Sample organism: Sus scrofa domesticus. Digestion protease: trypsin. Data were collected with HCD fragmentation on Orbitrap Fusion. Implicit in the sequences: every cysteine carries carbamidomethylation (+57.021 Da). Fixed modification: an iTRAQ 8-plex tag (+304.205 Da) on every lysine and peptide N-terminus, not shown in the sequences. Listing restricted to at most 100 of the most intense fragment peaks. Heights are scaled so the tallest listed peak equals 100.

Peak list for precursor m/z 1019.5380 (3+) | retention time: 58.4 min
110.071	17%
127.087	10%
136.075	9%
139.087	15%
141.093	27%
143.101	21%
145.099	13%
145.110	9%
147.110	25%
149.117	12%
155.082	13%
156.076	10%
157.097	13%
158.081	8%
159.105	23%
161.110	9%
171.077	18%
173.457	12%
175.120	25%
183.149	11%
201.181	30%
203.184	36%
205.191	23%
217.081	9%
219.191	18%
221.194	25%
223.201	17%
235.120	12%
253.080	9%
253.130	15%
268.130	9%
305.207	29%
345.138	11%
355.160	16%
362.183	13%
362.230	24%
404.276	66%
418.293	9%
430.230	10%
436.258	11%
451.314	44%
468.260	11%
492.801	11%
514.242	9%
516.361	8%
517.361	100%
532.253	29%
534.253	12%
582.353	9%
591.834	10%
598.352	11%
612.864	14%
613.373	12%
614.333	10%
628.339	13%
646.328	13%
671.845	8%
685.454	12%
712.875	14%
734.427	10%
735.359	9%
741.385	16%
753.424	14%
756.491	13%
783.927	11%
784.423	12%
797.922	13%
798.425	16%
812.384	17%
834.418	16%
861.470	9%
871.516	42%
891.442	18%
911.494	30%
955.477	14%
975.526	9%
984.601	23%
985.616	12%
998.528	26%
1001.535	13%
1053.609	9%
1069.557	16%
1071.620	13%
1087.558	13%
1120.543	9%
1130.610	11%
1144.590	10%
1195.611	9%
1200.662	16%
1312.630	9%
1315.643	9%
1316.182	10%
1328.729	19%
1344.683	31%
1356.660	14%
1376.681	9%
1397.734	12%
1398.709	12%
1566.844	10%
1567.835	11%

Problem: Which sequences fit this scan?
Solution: VIPAADLSEQISTAGTEASGTGNMK (0.99)

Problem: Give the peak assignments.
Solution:
517.361: b(2)
404.276: b(1)
451.314: y(1)
871.516: b(6)
911.494: y(6)
998.528: y(7)
984.601: b(7)
1328.729: b(10)
1200.662: b(9)
355.160: internal PAAD
1069.557: y(8)
1356.660: y(11)
753.424: y(4)
1071.620: b(8)
756.491: b(5)
685.454: b(4)
345.138: internal SEQ
430.230: internal QIST
582.353: y(2)
1053.609: b(8)-18

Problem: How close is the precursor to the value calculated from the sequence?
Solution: m/z calculated: 1019.5392. Resulting error: -1.2 ppm.

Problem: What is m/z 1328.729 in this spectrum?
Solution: The ion b(10) gives the peak at m/z 1328.729; it corresponds to the first 10 residues (VIPAADLSEQ), charge 1+.